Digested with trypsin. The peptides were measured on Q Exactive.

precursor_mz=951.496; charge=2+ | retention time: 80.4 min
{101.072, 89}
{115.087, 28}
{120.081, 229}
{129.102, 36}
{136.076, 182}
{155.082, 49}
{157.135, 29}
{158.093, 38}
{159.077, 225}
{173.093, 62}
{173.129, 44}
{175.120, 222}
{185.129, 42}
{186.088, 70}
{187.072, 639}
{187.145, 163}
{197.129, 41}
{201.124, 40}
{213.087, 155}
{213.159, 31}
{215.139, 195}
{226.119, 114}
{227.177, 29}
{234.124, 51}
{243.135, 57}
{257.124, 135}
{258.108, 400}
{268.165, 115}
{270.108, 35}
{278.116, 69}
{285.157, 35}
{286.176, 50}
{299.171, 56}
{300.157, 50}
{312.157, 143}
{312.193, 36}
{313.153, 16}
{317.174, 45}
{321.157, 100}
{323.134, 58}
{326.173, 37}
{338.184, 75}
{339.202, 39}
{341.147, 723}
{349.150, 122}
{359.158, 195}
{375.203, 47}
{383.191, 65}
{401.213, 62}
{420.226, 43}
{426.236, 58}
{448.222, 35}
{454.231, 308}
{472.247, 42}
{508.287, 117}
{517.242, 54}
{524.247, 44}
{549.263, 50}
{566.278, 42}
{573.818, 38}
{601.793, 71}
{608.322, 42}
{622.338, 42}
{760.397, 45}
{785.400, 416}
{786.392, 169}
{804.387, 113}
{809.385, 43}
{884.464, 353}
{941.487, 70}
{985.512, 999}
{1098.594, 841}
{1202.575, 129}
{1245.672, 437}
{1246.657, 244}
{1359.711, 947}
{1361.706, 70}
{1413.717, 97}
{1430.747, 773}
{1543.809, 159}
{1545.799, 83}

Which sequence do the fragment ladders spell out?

For precursor m/z 951.496 and charge 2+: neutral mass 1900.977 Da.

y series, C-terminal residue first, counted from water plus a proton (19.018):
y1 175.120: +156.102 = R
y2 338.184: +163.064 = Y
y4 508.287: +170.103 = a gap consistent with A + V, or G + L/I
y5 622.338: +114.051 = N
y6 785.400: +163.062 = Y
y7 884.464: +99.064 = V
y8 985.512: +101.048 = T
y9 1098.594: +113.082 = L/I
y10 1245.672: +147.078 = F
y11 1359.711: +114.039 = N
y12 1430.747: +71.036 = A
Spacing between the final y ion and MH+: 471.24 = residues left unassigned

The b-ion series, read from the N-terminus, with a start of 1.007 (one proton):
b? 187.072: +186.065 = a gap consistent with W, or A + D, or E + G
b? 258.108: +71.036 = A
b? 359.158: +101.050 = T
b? 472.247: +113.089 = L/I
b? 804.387: +332.140 = residues left unassigned

Together the steps give [186.065 Da]ATLANFLTVYN[170.103 Da]YR, with each open stretch written as its mass. Each L may be isoleucine.

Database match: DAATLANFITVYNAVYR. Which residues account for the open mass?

The gap of 186.065 is DA, calculated 186.064.
The gap of 170.103 is AV, calculated 170.106.
Its calculated mass is 1900.968 Da, and the precursor gives 1900.977.

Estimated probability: 0.99
Peak labels:
ion	m/z
imm. F	120.081
imm. Y	136.076
internal-AT-H2O	155.082
internal-LA-CO	157.135
y1-NH3	158.093
a2	159.077
internal-AT	173.093
internal-TV-CO	173.129
y1	175.120
internal-LA	185.129
internal-AN	186.088
b2	187.072
internal-TL-CO	187.145
internal-TL-H2O	197.129
internal-TV	201.124
internal-TL	215.139
b3	258.108
internal-ATL-H2O	268.165
internal-YN	278.116
internal-NAV	285.157
internal-ATL	286.176
internal-LAN	299.171
y2-NH3	321.157
y2	338.184
b4-H2O	341.147
internal-YNA	349.150
b4	359.158
internal-NFI	375.203
y3-NH3	420.226
internal-VYNA	448.222
b5-H2O	454.231
b5	472.247
y4	508.287
y5	622.338
y6	785.400
b8-H2O	786.392
b8	804.387
y7	884.464
y8	985.512
y9	1098.594
y10	1245.672
y11	1359.711
y12-NH3	1413.717
y12	1430.747
y13	1543.809